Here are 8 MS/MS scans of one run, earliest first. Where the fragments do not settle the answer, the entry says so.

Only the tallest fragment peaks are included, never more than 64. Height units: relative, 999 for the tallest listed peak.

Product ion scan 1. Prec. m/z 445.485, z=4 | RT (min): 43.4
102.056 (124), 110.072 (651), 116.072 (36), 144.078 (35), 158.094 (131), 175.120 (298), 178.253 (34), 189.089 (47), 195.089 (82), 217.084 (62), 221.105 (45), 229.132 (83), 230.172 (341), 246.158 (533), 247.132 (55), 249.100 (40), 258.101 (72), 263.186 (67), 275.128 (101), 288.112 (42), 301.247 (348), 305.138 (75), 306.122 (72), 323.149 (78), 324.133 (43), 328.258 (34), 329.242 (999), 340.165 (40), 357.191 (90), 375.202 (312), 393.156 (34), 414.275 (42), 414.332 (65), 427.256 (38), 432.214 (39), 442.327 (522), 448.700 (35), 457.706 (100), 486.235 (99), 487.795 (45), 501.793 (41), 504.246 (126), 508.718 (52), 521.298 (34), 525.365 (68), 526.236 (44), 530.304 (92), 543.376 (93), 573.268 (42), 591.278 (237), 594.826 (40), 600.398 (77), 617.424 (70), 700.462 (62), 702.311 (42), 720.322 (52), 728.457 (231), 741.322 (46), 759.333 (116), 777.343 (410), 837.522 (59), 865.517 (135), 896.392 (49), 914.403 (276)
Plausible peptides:
1. (tmt)-VLTGQHHGESEEAR (0.99)
PTMs: a TMT 6/10/11-plex tag on the N-terminus | Formula: C71[13C]4H120N23[15N]O26 | Explained intensity: 90% | Measured neutral mass: 1777.911 Da | Termini: one end was not made by the enzyme
Ion assignments:
102.056 124 immonium E
110.072 651 immonium H
116.072 36 unknown
144.078 35 unknown
158.094 131 y1-NH3
175.120 298 y1
178.253 34 unknown
189.089 47 ES-CO internal
195.089 82 HG internal
217.084 62 ES internal
221.105 45 unknown
229.132 83 y2-NH3
230.172 341 whole tag
246.158 533 y2
247.132 55 HH-CO internal
249.100 40 unknown
258.101 72 unknown
263.186 67 unknown
275.128 101 HH internal
288.112 42 unknown
301.247 348 a1
305.138 75 unknown
306.122 72 HGE-H2O internal
323.149 78 GQH internal
324.133 43 HGE internal
328.258 34 unknown
329.242 999 b1
340.165 40 unknown
357.191 90 y3-H2O
375.202 312 y3
393.156 34 unknown
414.275 42 unknown
414.332 65 a2
427.256 38 unknown
432.214 39 unknown
442.327 522 b2
448.700 35 y8-H2O++
457.706 100 y8++
486.235 99 y4-H2O
487.795 45 unknown
501.793 41 b7++
504.246 126 y4
508.718 52 unknown
521.298 34 b8-H2O++
525.365 68 b3-H2O
526.236 44 y9++
530.304 92 b8++
543.376 93 b3
573.268 42 y5-H2O
591.278 237 y5
594.826 40 b9++
600.398 77 b4
617.424 70 unknown
700.462 62 a5
702.311 42 y6-H2O
720.322 52 y6
728.457 231 b5
741.322 46 unknown
759.333 116 y7-H2O
777.343 410 y7
837.522 59 a6
865.517 135 b6
896.392 49 y8-H2O
914.403 276 y8

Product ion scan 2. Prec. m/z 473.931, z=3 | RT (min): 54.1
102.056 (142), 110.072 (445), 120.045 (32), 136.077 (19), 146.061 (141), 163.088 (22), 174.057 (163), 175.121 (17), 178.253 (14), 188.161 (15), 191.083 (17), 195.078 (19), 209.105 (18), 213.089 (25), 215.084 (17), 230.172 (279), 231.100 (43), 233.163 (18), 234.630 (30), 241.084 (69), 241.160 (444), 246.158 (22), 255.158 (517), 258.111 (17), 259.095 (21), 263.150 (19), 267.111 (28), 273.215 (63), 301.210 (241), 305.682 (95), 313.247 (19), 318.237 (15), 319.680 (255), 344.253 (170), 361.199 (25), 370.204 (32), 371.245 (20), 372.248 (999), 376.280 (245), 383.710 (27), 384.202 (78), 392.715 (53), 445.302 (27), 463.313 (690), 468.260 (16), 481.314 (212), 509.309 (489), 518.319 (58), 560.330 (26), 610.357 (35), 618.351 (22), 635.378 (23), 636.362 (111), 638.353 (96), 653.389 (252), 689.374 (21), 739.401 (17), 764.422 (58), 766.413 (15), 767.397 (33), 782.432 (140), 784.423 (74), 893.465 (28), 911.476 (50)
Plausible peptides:
1. (tmt)-AAHEEW(kyn)SK(tmt) (0.90)
PTMs: a TMT 6/10/11-plex tag on the N-terminus, oxidation to kynurenine on W6 and a TMT 6/10/11-plex tag on K8 | Formula: C57[13C]8H100N14[15N]2O19 | Explained intensity: 79% | Measured neutral mass: 1418.771 Da
Ion assignments:
102.056 142 immonium E
110.072 445 immonium H
120.045 32 unknown
136.077 19 unknown
146.061 141 unknown
163.088 22 unknown
174.057 163 unknown
175.121 17 unknown
178.253 14 unknown
188.161 15 unknown
191.083 17 unknown
195.078 19 unknown
209.105 18 AH internal
213.089 25 unknown
215.084 17 unknown
230.172 279 whole tag
231.100 43 EE-CO internal
233.163 18 unknown
234.630 30 unknown
241.084 69 EE-H2O internal
241.160 444 unknown
246.158 22 unknown
255.158 517 b3++
258.111 17 unknown
259.095 21 EE internal
263.150 19 unknown
267.111 28 HE internal
273.215 63 a1
301.210 241 b1
305.682 95 unknown
313.247 19 unknown
318.237 15 unknown
319.680 255 b4++
344.253 170 a2
361.199 25 unknown
370.204 32 unknown
371.245 20 unknown
372.248 999 b2
376.280 245 y1
383.710 27 unknown
384.202 78 b5++
392.715 53 unknown
445.302 27 y2-H2O
463.313 690 y2
468.260 16 prec-NH3+++
481.314 212 a3
509.309 489 b3
518.319 58 unknown
560.330 26 unknown
610.357 35 a4
618.351 22 unknown
635.378 23 y3-H2O
636.362 111 y3-NH3
638.353 96 b4
653.389 252 y3
689.374 21 unknown
739.401 17 a5
764.422 58 y4-H2O
766.413 15 unknown
767.397 33 b5
782.432 140 y4
784.423 74 unknown
893.465 28 y5-H2O
911.476 50 y5

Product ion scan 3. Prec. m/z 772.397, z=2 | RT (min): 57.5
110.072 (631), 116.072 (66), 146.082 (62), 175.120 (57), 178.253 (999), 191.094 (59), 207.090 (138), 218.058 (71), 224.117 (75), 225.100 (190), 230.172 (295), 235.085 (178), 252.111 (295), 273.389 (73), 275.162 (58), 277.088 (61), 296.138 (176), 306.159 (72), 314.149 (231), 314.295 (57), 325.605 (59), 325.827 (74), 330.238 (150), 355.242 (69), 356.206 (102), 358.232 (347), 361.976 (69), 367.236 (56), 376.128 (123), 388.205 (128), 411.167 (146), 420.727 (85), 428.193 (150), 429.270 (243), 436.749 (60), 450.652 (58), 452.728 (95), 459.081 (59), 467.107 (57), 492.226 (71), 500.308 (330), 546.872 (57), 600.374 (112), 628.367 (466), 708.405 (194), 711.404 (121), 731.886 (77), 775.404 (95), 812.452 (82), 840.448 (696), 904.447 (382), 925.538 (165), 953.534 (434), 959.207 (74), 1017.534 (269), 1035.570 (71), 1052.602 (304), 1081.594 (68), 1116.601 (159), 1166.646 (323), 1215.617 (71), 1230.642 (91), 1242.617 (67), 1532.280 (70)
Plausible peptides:
1. (tmt)-QAAQM(ox)ELVNHSA (0.99)
PTMs: a TMT 6/10/11-plex tag on the N-terminus and oxidation on M5 | Formula: C61[13C]4H107N18[15N]O22S | Explained intensity: 57% | Measured neutral mass: 1542.779 Da | Termini: one end was not made by the enzyme
Ion assignments:
110.072 631 immonium H
116.072 66 unknown
146.082 62 unknown
175.120 57 unknown
178.253 999 unknown
191.094 59 unknown
207.090 138 unknown
218.058 71 unknown
224.117 75 unknown
225.100 190 unknown
230.172 295 whole tag
235.085 178 unknown
252.111 295 unknown
273.389 73 unknown
275.162 58 unknown
277.088 61 unknown
296.138 176 y3-H2O
306.159 72 unknown
314.149 231 y3
314.295 57 unknown
325.605 59 unknown
325.827 74 unknown
330.238 150 a1
355.242 69 unknown
356.206 102 unknown
358.232 347 b1
361.976 69 unknown
367.236 56 unknown
376.128 123 unknown
388.205 128 unknown
411.167 146 y4-NH3
420.727 85 unknown
428.193 150 y4
429.270 243 b2
436.749 60 unknown
450.652 58 unknown
452.728 95 unknown
459.081 59 unknown
467.107 57 unknown
492.226 71 unknown
500.308 330 b3
546.872 57 unknown
600.374 112 a4
628.367 466 b4
708.405 194 unknown
711.404 121 b5-CH4SO
731.886 77 unknown
775.404 95 b5
812.452 82 unknown
840.448 696 b6-CH4SO
904.447 382 b6
925.538 165 unknown
953.534 434 b7-CH4SO
959.207 74 unknown
1017.534 269 b7
1035.570 71 unknown
1052.602 304 b8-CH4SO
1081.594 68 unknown
1116.601 159 b8
1166.646 323 b9-CH4SO
1215.617 71 unknown
1230.642 91 b9
1242.617 67 unknown
1532.280 70 unknown

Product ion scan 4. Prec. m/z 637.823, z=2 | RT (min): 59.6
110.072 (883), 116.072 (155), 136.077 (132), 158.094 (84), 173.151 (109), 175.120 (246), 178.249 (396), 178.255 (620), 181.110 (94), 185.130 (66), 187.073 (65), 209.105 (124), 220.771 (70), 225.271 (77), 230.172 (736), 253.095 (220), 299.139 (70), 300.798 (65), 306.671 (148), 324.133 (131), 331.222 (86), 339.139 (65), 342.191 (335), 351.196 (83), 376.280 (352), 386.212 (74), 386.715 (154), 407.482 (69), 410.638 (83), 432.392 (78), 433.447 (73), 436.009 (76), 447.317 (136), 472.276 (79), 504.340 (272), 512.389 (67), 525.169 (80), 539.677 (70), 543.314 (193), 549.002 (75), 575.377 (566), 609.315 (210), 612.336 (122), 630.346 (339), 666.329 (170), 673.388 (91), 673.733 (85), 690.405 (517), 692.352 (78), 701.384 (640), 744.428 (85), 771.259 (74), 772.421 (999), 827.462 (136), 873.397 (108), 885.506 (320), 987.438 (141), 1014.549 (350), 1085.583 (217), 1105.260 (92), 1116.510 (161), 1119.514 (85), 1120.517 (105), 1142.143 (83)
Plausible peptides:
1. (tmt)-TYDTM(diox)NLR (0.40)
Measured neutral mass: 1273.631 Da
Ion assignments:
110.072 883 unknown
116.072 155 unknown
136.077 132 immonium Y
158.094 84 y1-NH3
173.151 109 unknown
175.120 246 y1
178.249 396 unknown
178.255 620 unknown
181.110 94 unknown
185.130 66 unknown
187.073 65 unknown
209.105 124 unknown
220.771 70 unknown
225.271 77 unknown
230.172 736 whole tag
253.095 220 unknown
299.139 70 unknown
300.798 65 unknown
306.671 148 unknown
324.133 131 unknown
331.222 86 b1
339.139 65 unknown
342.191 335 unknown
351.196 83 unknown
376.280 352 unknown
386.212 74 unknown
386.715 154 unknown
407.482 69 unknown
410.638 83 unknown
432.392 78 unknown
433.447 73 unknown
436.009 76 unknown
447.317 136 unknown
472.276 79 unknown
504.340 272 unknown
512.389 67 unknown
525.169 80 unknown
539.677 70 unknown
543.314 193 unknown
549.002 75 unknown
575.377 566 unknown
609.315 210 b3
612.336 122 unknown
630.346 339 unknown
666.329 170 y5
673.388 91 unknown
673.733 85 unknown
690.405 517 unknown
692.352 78 b4-H2O
701.384 640 unknown
744.428 85 unknown
771.259 74 unknown
772.421 999 unknown
827.462 136 unknown
873.397 108 b5
885.506 320 unknown
987.438 141 b6
1014.549 350 unknown
1085.583 217 unknown
1105.260 92 unknown
1116.510 161 unknown
1119.514 85 unknown
1120.517 105 unknown
1142.143 83 unknown

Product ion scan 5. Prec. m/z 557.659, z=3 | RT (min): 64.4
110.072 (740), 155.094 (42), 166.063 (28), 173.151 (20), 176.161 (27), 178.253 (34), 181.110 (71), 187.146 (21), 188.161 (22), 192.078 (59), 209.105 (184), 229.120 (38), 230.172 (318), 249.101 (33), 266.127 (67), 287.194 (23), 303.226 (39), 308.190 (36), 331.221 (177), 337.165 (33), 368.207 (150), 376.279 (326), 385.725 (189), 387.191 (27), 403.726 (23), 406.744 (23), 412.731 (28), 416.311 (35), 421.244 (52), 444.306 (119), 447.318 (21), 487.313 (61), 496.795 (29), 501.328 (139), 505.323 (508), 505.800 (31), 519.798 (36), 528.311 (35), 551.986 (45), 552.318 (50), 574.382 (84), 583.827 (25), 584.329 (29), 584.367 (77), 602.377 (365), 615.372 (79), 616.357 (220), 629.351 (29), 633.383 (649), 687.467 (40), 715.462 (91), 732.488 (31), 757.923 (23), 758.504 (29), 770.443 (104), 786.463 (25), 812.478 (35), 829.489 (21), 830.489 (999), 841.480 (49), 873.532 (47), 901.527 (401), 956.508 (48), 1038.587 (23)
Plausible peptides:
1. (tmt)-TIGTIDAHQEK(tmt) (0.99)
PTMs: a TMT 6/10/11-plex tag on the N-terminus and a TMT 6/10/11-plex tag on K11 | Formula: C67[13C]8H125N17[15N]2O23 | Explained intensity: 90% | Measured neutral mass: 1669.955 Da | Termini: one end was not made by the enzyme
Ion assignments:
110.072 740 immonium H
155.094 42 unknown
166.063 28 unknown
173.151 20 unknown
176.161 27 unknown
178.253 34 unknown
181.110 71 AH-CO internal
187.146 21 unknown
188.161 22 unknown
192.078 59 unknown
209.105 184 AH internal
229.120 38 ID internal
230.172 318 whole tag
249.101 33 unknown
266.127 67 HQ internal
287.194 23 unknown
303.226 39 a1
308.190 36 y3-H2O++
331.221 177 b1
337.165 33 AHQ internal
368.207 150 unknown
376.279 326 y1
385.725 189 y4++
387.191 27 GTID internal
403.726 23 unknown
406.744 23 unknown
412.731 28 y5-NH3++
416.311 35 a2
421.244 52 y5++
444.306 119 b2
447.318 21 unknown
487.313 61 y2-H2O
496.795 29 unknown
501.328 139 b3
505.323 508 y2
505.800 31 unknown
519.798 36 b8++
528.311 35 unknown
551.986 45 prec-NH3+++
552.318 50 prec-NH3+++ isotope
574.382 84 a4
583.827 25 b9++
584.329 29 b9++ isotope
584.367 77 b4-H2O
602.377 365 b4
615.372 79 y3-H2O
616.357 220 y3-NH3
629.351 29 unknown
633.383 649 y3
687.467 40 a5
715.462 91 b5
732.488 31 unknown
757.923 23 unknown
758.504 29 unknown
770.443 104 y4
786.463 25 unknown
812.478 35 b6-H2O
829.489 21 unknown
830.489 999 b6
841.480 49 y5
873.532 47 a7
901.527 401 b7
956.508 48 y6
1038.587 23 b8

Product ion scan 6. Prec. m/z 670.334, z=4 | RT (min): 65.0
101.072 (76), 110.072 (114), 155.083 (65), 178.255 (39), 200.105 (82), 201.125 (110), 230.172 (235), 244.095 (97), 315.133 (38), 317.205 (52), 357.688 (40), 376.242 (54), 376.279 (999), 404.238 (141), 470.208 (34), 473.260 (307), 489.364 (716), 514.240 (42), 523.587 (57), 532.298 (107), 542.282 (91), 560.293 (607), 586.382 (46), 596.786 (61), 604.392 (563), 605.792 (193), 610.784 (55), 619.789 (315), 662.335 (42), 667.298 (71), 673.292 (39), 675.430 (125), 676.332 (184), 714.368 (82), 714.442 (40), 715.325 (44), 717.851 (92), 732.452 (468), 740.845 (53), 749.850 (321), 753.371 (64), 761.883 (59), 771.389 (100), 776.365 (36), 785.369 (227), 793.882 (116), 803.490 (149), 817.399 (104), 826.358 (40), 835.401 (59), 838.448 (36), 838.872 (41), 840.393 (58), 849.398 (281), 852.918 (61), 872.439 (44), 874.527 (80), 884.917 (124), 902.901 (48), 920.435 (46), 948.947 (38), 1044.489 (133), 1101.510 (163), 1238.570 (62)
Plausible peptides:
1. (tmt)-SSC(cam)SP(ox)GGTGDGHLM(ox)AQAAGADLK(tmt) (0.40)
Measured neutral mass: 2677.307 Da
Ion assignments:
101.072 76 immonium Q
110.072 114 immonium H
155.083 65 unknown
178.255 39 unknown
200.105 82 AQ internal
201.125 110 unknown
230.172 235 whole tag
244.095 97 GAD internal
315.133 38 SP(ox)GG internal
317.205 52 b1
357.688 40 unknown
376.242 54 a2
376.279 999 y1
404.238 141 b2
470.208 34 unknown
473.260 307 unknown
489.364 716 y2
514.240 42 unknown
523.587 57 unknown
532.298 107 unknown
542.282 91 unknown
560.293 607 unknown
586.382 46 y3-H2O
596.786 61 unknown
604.392 563 y3
605.792 193 unknown
610.784 55 unknown
619.789 315 unknown
662.335 42 unknown
667.298 71 unknown
673.292 39 b12++
675.430 125 y4
676.332 184 unknown
714.368 82 unknown
714.442 40 y5-H2O
715.325 44 unknown
717.851 92 unknown
732.452 468 y5
740.845 53 unknown
749.850 321 unknown
753.371 64 unknown
761.883 59 unknown
771.389 100 unknown
776.365 36 unknown
785.369 227 unknown
793.882 116 unknown
803.490 149 y6
817.399 104 unknown
826.358 40 unknown
835.401 59 unknown
838.448 36 unknown
838.872 41 b15++
840.393 58 unknown
849.398 281 unknown
852.918 61 unknown
872.439 44 unknown
874.527 80 y7
884.917 124 unknown
902.901 48 b16++
920.435 46 unknown
948.947 38 unknown
1044.489 133 unknown
1101.510 163 unknown
1238.570 62 unknown

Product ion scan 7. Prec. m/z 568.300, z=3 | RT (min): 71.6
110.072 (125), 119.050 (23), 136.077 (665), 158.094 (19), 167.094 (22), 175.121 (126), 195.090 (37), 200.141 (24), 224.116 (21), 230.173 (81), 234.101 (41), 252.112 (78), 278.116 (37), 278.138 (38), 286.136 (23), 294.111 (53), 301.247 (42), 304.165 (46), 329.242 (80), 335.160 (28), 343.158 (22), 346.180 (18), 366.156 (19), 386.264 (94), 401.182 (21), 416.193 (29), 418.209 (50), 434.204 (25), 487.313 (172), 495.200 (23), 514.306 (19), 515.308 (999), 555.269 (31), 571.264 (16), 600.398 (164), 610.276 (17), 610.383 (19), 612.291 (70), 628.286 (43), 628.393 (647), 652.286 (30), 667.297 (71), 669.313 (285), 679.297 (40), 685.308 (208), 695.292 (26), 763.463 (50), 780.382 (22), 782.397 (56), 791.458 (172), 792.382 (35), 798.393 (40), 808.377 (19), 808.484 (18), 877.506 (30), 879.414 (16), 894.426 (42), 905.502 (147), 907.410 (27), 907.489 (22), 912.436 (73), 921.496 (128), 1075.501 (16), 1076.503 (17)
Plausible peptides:
1. (tmt)-VGEIYNIGGH(ox)NER (0.70)
Measured neutral mass: 1701.878 Da
Ion assignments:
110.072 125 immonium H
119.050 23 unknown
136.077 665 immonium Y
158.094 19 y1-NH3
167.094 22 unknown
175.121 126 y1
195.090 37 unknown
200.141 24 unknown
224.116 21 unknown
230.173 81 whole tag
234.101 41 unknown
252.112 78 unknown
278.116 37 YN internal
278.138 38 unknown
286.136 23 y4++
294.111 53 unknown
301.247 42 a1
304.165 46 y2
329.242 80 b1
335.160 28 unknown
343.158 22 y6++
346.180 18 unknown
366.156 19 unknown
386.264 94 b2
401.182 21 y3-NH3
416.193 29 unknown
418.209 50 y3
434.204 25 unknown
487.313 172 a3
495.200 23 unknown
514.306 19 unknown
515.308 999 b3
555.269 31 unknown
571.264 16 y4
600.398 164 a4
610.276 17 y5-H2O
610.383 19 b4-H2O
612.291 70 unknown
628.286 43 y5
628.393 647 b4
652.286 30 unknown
667.297 71 y6-H2O
669.313 285 unknown
679.297 40 unknown
685.308 208 y6
695.292 26 unknown
763.463 50 a5
780.382 22 y7-H2O
782.397 56 unknown
791.458 172 b5
792.382 35 unknown
798.393 40 y7
808.377 19 unknown
808.484 18 unknown
877.506 30 a6
879.414 16 unknown
894.426 42 y8-H2O
905.502 147 b6
907.410 27 unknown
907.489 22 unknown
912.436 73 y8
921.496 128 unknown
1075.501 16 y9
1076.503 17 y9 isotope

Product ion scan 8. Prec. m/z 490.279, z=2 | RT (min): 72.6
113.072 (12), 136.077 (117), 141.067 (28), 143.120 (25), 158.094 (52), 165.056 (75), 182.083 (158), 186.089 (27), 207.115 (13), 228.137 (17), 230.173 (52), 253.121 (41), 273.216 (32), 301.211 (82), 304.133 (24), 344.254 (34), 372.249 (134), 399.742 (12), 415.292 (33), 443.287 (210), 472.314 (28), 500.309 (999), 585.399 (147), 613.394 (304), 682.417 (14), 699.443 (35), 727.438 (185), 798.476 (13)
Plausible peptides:
1. (tmt)-AAAGINAY (0.99)
PTMs: a TMT 6/10/11-plex tag on the N-terminus | Formula: C41[13C]4H71N10[15N]O13 | Explained intensity: 93% | Measured neutral mass: 978.543 Da | Termini: one end was not made by the enzyme
Ion assignments:
113.072 12 unknown
136.077 117 immonium Y
141.067 28 unknown
143.120 25 unknown
158.094 52 NA-CO internal
165.056 75 unknown
182.083 158 y1
186.089 27 NA internal
207.115 13 unknown
228.137 17 IN internal
230.173 52 whole tag
253.121 41 y2
273.216 32 a1
301.211 82 b1
304.133 24 unknown
344.254 34 a2
372.249 134 b2
399.742 12 unknown
415.292 33 a3
443.287 210 b3
472.314 28 a4
500.309 999 b4
585.399 147 a5
613.394 304 b5
682.417 14 unknown
699.443 35 a6
727.438 185 b6
798.476 13 b7

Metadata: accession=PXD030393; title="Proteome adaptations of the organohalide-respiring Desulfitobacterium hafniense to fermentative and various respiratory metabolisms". The sample originates from Desulfitobacterium hafniense DCB-2. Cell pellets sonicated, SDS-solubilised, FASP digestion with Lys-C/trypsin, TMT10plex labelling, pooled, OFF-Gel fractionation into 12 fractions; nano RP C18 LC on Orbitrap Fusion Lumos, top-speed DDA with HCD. Recorded for this sample: strain: DCB-2; material: cells; extract: OFF-Gel peptide fraction; fraction: 05. Cleavage enzyme: trypsin. How were the spectra acquired? On Orbitrap Fusion Lumos, using HCD.